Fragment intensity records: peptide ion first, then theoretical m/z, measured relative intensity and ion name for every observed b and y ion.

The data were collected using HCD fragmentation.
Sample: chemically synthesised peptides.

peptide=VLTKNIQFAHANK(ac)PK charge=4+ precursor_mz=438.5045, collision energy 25
213.160 | 800 <b2>; 244.166 | 300 <y2>;
368.709 | 700 <y6++>; 404.227 | 300 <y7++>;
477.761 | 900 <y8++>; 479.937 | 1400 <y12+++>;
513.619 | 9999 <y13+++>; 528.314 | 300 <y4>;
541.791 | 800 <y9++>; 551.314 | 6298 <y14+++>;
598.333 | 700 <y10++>; 599.351 | 700 <y5>;
655.354 | 3999 <y11++>; 719.402 | 800 <y12++>;
736.410 | 500 <y6>; 769.926 | 300 <y13++>;
807.447 | 200 <y7>; 954.516 | 200 <y8>;
1082.574 | 200 <y9>

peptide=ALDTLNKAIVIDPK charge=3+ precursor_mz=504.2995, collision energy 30
147.113 | 500 <y1>; 185.128 | 1800 <b2>;
244.166 | 9999 <y2>; 300.155 | 600 <b3>;
359.193 | 800 <y3>; 378.716 | 100 <b7++>;
401.203 | 800 <b4>; 414.235 | 100 <b8++>;
472.277 | 1500 <y4>; 499.306 | 400 <y9++>;
514.287 | 600 <b5>; 555.848 | 400 <y10++>;
571.345 | 3999 <y5>; 606.372 | 200 <y11++>;
663.885 | 300 <y12++>; 684.429 | 1400 <y6>;
755.466 | 1999 <y7>; 827.462 | 1400 <b8>;
940.546 | 600 <b9>; 997.604 | 500 <y9>;
1039.615 | 200 <b10>

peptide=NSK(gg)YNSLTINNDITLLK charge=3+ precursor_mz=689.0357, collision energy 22
147.113 | 1000 <y1>; 187.144 | 600 <y3++>;
202.082 | 600 <b2>; 260.197 | 900 <y2>;
373.281 | 600 <y3>; 404.683 | 500 <b6++>;
444.220 | 1100 <b3>; 461.225 | 700 <b7++>;
465.766 | 800 <y8++>; 474.329 | 1300 <y4>;
511.749 | 2099 <b8++>; 522.308 | 1600 <y9++>;
568.291 | 300 <b9++>; 572.832 | 1899 <y10++>;
587.413 | 700 <y5>; 607.283 | 700 <b4>;
625.312 | 500 <b10++>; 629.374 | 400 <y11++>;
702.440 | 1500 <y6>; 721.326 | 600 <b5>;
739.847 | 200 <b12++>; 808.358 | 1500 <b6>;
811.443 | 700 <y14++>; 816.483 | 3200 <y7>;
903.455 | 1000 <b15++>; 921.442 | 1899 <b7>;
930.525 | 9999 <y8>; 932.512 | 1700 <y15++>;
976.028 | 500 <y16++>; 1022.490 | 2700 <b8>;
1043.609 | 3999 <y9>; 1135.574 | 700 <b9>;
1144.657 | 4699 <y10>

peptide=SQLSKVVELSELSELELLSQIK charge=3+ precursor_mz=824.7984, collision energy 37
147.113 | 4899 <y1>; 216.098 | 9999 <b2>;
260.197 | 3701 <y2>; 329.182 | 3601 <b3>;
388.255 | 1200 <y3>; 416.214 | 1000 <b4>;
475.287 | 8100 <y4>; 492.790 | 300 <b9++>;
536.816 | 300 <y9++>; 544.309 | 1000 <b5>;
588.372 | 3401 <y5>; 600.827 | 600 <b11++>;
643.377 | 1899 <b6>; 657.369 | 800 <b12++>;
701.456 | 2600 <y6>; 742.446 | 1999 <b7>;
765.406 | 400 <b14++>; 830.498 | 2900 <y7>;
871.488 | 2300 <b8>; 886.470 | 400 <b16++>;
943.582 | 1899 <y8>; 984.572 | 1400 <b9>;
1071.604 | 700 <b10>; 1072.625 | 1300 <y9>;
1159.657 | 1800 <y10>; 1200.647 | 1200 <b11>;
1272.741 | 500 <y11>

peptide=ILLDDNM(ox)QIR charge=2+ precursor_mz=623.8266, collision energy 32
175.119 | 1200 <y1>; 227.175 | 6601 <b2>;
288.203 | 600 <y2>; 416.262 | 500 <y3>;
510.743 | 1000 <y8++>; 563.297 | 400 <y4>;
567.285 | 600 <y9++>; 677.340 | 1600 <y5>;
792.367 | 2700 <y6>; 907.394 | 7201 <y7>;
1020.478 | 9999 <y8>; 1133.562 | 1500 <y9>

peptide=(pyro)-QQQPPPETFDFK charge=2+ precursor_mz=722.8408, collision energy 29
147.113 | 700 <y1>; 240.098 | 4099 <b2>;
294.181 | 2400 <y2>; 368.156 | 5898 <b3>;
409.208 | 300 <y3>; 442.213 | 500 <y7++>;
465.209 | 600 <b4>; 490.740 | 3401 <y8++>;
539.266 | 9999 <y9++>; 556.277 | 300 <y4>;
657.324 | 700 <y5>; 786.367 | 300 <y6>;
883.420 | 2900 <y7>; 980.472 | 4899 <y8>;
1077.525 | 8100 <y9>

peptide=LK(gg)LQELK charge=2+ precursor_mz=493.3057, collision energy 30
147.113 | 3798 <y1>; 260.197 | 2600 <y2>;
356.229 | 1800 <b2>; 389.239 | 1100 <y3>;
436.764 | 1899 <y6++>; 469.313 | 700 <b3>;
517.298 | 1400 <y4>; 597.372 | 200 <b4>;
630.382 | 9999 <y5>; 726.414 | 1300 <b5>;
839.499 | 500 <b6>; 872.520 | 3300 <y6>

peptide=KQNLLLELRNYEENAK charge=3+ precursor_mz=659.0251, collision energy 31
147.113 | 1400 <y1>; 218.150 | 600 <y2>;
332.193 | 500 <y3>; 371.204 | 1000 <b3>;
461.235 | 400 <y4>; 484.288 | 900 <b4>;
512.246 | 100 <y8++>; 568.788 | 2600 <y9++>;
597.372 | 400 <b5>; 633.310 | 1000 <y10++>;
689.852 | 2199 <y11++>; 710.456 | 200 <b6>;
746.394 | 3701 <y12++>; 757.920 | 300 <b12++>;
802.936 | 9999 <y13++>; 822.441 | 600 <b13++>;
839.499 | 400 <b7>; 879.463 | 500 <b14++>;
914.981 | 200 <b15++>; 1023.485 | 200 <y8>

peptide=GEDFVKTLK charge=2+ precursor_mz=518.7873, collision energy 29
147.113 | 5000 <y1>; 187.071 | 6401 <b2>;
260.197 | 1200 <y2>; 302.098 | 4299 <b3>;
361.245 | 2300 <y3>; 368.242 | 2099 <y6++>;
425.755 | 6801 <y7++>; 449.167 | 1300 <b4>;
489.340 | 3999 <y4>; 490.277 | 1400 <y8++>;
548.235 | 800 <b5>; 588.408 | 4799 <y5>;
735.476 | 4199 <y6>; 777.378 | 1600 <b7>;
850.503 | 9999 <y7>; 890.462 | 1200 <b8>

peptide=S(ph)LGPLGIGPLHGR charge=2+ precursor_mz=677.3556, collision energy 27
175.119 | 300 <y1>; 232.140 | 1800 <y2>;
281.090 | 400 <b2>; 338.111 | 400 <b3>;
369.199 | 1100 <y3>; 403.735 | 500 <y8++>;
460.277 | 100 <y9++>; 482.283 | 100 <y4>;
508.804 | 9999 <y10++>; 537.314 | 7099 <y11++>;
579.336 | 2099 <y5>; 593.856 | 1500 <y12++>;
636.358 | 8300 <y6>; 749.442 | 2900 <y7>;
806.463 | 5297 <y8>; 919.547 | 500 <y9>;
1016.600 | 2099 <y10>; 1073.621 | 500 <y11>;
1122.571 | 600 <b11>; 1179.592 | 100 <b12>